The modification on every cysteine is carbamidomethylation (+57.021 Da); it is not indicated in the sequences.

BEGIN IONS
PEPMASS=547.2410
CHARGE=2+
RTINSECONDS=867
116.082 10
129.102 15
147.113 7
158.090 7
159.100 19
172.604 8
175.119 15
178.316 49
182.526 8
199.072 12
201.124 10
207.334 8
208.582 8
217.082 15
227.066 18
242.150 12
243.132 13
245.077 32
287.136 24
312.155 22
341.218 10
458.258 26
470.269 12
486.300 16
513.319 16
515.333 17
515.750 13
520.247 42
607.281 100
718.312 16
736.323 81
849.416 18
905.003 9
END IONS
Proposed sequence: EDIESGSNSR [99%]
Mods: none
Formula: C41H68N14O21
Monoisotopic mass: 1092.4683 Da
Bonds covered: 5 of 9
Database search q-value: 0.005
Order not fixed by the main ion series: E1-D2, G6-S9
Annotated peaks: 175.119 -> y(1), 520.247 -> y(5), 607.281 -> y(6), 736.323 -> y(7), 849.416 -> y(8), 245.077 -> b(2), 158.090 -> y(1)-NH3, 718.312 -> y(7)-H2O, 227.066 -> b(2)-H2O, 217.082 -> a(2)

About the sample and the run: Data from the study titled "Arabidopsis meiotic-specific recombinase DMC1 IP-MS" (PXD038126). The sample is from Arabidopsis thaliana. The sample: treatment: anti-FLAG immunoprecipitation. The peptides result from digestion with trypsin. The peptide ions were fragmented by HCD; the mass spectrometer was Orbitrap Fusion Lumos.